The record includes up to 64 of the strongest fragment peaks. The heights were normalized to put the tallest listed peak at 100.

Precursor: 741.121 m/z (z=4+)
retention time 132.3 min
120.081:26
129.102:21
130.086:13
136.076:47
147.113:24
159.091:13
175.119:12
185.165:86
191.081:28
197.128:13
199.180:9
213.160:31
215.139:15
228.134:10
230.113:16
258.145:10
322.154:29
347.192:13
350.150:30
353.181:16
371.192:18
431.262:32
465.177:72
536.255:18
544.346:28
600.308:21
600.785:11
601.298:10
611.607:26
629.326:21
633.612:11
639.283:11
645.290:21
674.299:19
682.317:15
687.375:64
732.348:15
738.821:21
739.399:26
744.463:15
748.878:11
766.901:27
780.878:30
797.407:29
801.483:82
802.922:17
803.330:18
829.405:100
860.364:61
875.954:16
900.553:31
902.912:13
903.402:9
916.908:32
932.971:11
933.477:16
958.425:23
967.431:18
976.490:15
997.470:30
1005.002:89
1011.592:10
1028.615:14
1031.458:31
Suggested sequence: RITNDAREDEM(ox)EENLTQVGSILGNLK, confident, 99%
Chemical formula: C121H205N37O47S
Matched intensity: 35%
Backbone bonds with an ion: 14 of 25
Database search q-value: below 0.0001
Source protein: Synaptosomal-associated protein 23 (SNAP23, O00161)
Residues: 142-167
Precursor neutral mass: 2960.455 Da
Peak annotations:
- y8, 801.483
- b14^2, 860.364
- y4, 431.262
- b15^2, 916.908
- b17^2, 1031.458
- y9, 900.553
- y5, 544.346
- b15^3, 611.607
- y1, 147.113
- b16-H2O^2, 958.425
- b16^3, 645.290
- b12^2, 738.821
- y1-H2O, 129.102
- b5, 600.308
- b11^2, 674.299
- b9^2, 536.255
- b16^2, 967.431
- y7, 744.463
- y10, 1028.615
- y1-NH3, 130.086
- b10^2, 600.785
- int. GSI, 258.145
- y10-NH3, 1011.592

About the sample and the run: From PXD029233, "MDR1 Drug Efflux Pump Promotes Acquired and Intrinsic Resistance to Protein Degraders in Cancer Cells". Organism: Homo sapiens. The sample: strain: SUM159; material: cancer cells; resistance: MZ1-resistant; extract: total proteome. Enzyme: trypsin. Fragmentation: HCD.